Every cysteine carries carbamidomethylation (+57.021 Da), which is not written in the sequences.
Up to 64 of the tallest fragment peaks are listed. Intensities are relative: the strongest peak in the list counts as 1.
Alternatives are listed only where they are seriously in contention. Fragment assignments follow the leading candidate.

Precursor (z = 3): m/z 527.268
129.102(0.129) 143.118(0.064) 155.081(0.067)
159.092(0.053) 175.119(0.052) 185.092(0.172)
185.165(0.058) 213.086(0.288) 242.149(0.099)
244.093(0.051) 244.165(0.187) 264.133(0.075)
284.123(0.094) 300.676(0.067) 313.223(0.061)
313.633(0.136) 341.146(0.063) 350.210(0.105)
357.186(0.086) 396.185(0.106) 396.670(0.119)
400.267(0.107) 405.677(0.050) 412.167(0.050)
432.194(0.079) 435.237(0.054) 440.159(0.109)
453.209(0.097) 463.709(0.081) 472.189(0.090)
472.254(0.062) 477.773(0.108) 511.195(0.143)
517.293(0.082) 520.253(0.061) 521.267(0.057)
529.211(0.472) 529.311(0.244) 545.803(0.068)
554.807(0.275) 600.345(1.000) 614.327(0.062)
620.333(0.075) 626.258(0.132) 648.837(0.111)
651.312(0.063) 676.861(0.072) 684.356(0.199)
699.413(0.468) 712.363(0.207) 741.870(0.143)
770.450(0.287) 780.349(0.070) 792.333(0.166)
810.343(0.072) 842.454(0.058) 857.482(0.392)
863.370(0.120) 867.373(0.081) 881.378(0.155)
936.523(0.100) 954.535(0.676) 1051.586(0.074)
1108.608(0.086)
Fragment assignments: 129.102 is y1-H2O | 155.081 is internal-GP | 185.092 is a2 | 213.086 is b2 | 242.149 is internal-AVA | 244.093 is internal-DAG | 244.165 is y2 | 284.123 is b3 | 300.676 is y5++ | 341.146 is b4 | 350.210 is y6++ | 357.186 is internal-AER | 400.267 is y3 | 472.189 is b5 | 477.773 is y9++ | 511.195 is b6-H2O | 517.293 is y10-H2O++ | 521.267 is precursor-H2O+++ | 529.211 is b6 | 529.311 is y4 | 545.803 is y11-H2O++ | 554.807 is y11++ | 600.345 is y5 | 620.333 is y12++ | 626.258 is b7 | 648.837 is y13++ | 684.356 is y14++ | 699.413 is y6 | 741.870 is y15++ | 770.450 is y7 | 792.333 is b9-H2O | 810.343 is b9 | 857.482 is y8 | 863.370 is b10-H2O | 881.378 is b10 | 936.523 is y9-H2O | 954.535 is y9 | 1051.586 is y10 | 1108.608 is y11
Peptide matches:
* PDAGMGPPSAVAERPK (0.99)
PTMs: none
Molecular formula: C67H110N20O22S
Theoretical neutral mass: 1578.7824 Da
Matched intensity: 79%
Taxon: Homo sapiens
Observed mass: 1578.782 Da

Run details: Sample organism: Homo sapiens. The protease here was trypsin. The fragmentation method was HCD.